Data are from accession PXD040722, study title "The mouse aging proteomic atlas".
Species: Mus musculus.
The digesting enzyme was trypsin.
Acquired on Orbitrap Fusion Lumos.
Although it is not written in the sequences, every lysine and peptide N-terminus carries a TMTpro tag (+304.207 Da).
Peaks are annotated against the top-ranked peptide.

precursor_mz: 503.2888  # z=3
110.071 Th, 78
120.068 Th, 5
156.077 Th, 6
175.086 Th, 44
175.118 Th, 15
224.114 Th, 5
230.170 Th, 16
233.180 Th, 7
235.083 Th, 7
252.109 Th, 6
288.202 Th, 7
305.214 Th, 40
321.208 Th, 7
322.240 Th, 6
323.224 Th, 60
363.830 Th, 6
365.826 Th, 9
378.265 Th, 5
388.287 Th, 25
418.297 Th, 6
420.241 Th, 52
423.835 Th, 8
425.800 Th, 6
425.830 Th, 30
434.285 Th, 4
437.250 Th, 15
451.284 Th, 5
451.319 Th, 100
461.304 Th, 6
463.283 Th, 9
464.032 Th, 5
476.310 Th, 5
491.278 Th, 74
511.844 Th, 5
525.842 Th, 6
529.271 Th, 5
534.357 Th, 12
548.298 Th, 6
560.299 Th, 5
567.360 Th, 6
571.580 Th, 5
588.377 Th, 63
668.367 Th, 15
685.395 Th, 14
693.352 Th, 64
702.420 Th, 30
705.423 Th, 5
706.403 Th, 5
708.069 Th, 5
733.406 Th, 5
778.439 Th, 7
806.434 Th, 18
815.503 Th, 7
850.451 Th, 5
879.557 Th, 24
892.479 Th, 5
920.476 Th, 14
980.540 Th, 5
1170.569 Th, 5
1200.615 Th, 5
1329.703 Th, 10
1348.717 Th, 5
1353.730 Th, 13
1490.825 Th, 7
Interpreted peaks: y1 +K at 451.319 | y2 +H at 588.377 | y3 +N at 702.420 | y4 +L at 815.503 | b1 +D at 420.241 | b2 +A at 491.278 | b3 +W[Oxidation] at 693.352 | b4 +L at 806.434 | b5 +N at 920.476 | b6^2 +H at 529.271 | y3-NH3 at 685.395 | a2 at 463.283 | a4 at 778.439 | a5 at 892.479 | int NH-CO at 224.114 | int NH at 252.109 | imm H at 110.071 | tag ion at 305.214
Potential peptides:
#1 DAW[Oxidation]LNHK 90%
Elemental formula: C56[13C]14H108N14[15N]4O18
Error: +0.4 ppm
Share of listed intensity explained: 56%
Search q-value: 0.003
Species: Mus musculus
Stretches of unproven order: none